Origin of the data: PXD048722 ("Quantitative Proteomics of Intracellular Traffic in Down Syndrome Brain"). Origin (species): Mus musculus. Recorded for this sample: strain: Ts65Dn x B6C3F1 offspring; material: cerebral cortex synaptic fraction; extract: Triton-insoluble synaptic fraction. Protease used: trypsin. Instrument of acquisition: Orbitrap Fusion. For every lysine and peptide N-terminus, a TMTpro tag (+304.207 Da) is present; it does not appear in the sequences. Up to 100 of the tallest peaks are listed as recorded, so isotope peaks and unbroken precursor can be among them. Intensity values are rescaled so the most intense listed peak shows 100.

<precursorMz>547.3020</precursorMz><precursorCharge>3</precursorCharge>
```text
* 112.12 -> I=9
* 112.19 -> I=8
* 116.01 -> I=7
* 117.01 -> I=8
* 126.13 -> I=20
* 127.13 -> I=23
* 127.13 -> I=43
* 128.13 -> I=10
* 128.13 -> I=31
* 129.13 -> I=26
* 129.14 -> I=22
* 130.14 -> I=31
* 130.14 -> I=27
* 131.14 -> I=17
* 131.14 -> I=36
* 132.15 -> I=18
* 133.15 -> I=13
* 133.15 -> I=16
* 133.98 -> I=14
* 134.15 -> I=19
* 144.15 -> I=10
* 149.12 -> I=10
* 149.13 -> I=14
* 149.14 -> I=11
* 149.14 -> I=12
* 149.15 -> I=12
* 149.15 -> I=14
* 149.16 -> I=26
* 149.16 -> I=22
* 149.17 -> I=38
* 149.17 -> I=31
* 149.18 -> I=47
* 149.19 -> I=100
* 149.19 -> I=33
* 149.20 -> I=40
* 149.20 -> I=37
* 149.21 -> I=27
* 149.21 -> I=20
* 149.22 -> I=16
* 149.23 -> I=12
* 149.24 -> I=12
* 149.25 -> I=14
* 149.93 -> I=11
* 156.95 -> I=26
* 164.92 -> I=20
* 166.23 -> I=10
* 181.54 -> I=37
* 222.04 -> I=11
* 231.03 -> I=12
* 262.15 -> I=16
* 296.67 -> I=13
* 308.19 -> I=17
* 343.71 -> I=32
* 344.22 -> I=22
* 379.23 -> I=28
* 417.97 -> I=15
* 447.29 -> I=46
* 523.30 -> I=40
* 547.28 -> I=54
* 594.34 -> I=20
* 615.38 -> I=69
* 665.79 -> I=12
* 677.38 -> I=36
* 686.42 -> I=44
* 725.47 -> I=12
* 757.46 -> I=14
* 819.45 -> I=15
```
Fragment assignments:
523.30 y5
262.15 y5²⁺
594.34 y6
447.29 b2
615.38 b4
686.42 b5
757.46 b6
677.38 y7-CH4SO
819.45 y9-CH4SO
126.13 tag reporter
127.13 tag reporter
127.13 tag reporter
128.13 tag reporter
128.13 tag reporter
129.13 tag reporter
129.14 tag reporter
130.14 tag reporter
130.14 tag reporter
131.14 tag reporter
131.14 tag reporter
132.15 tag reporter
133.15 tag reporter
133.15 tag reporter
134.15 tag reporter
Call: AAPAAAAAM[Oxidation]APPGPR, 90%
Modifications: oxidation on M9 | Elemental formula: C65[13C]7H119N19[15N]2O20S | Matched intensity: 41% | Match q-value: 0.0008 | Neutral mass: 1638.884 Da | Stretches of unproven order: A1-A2, P3-A4, A7-M9, P11-R15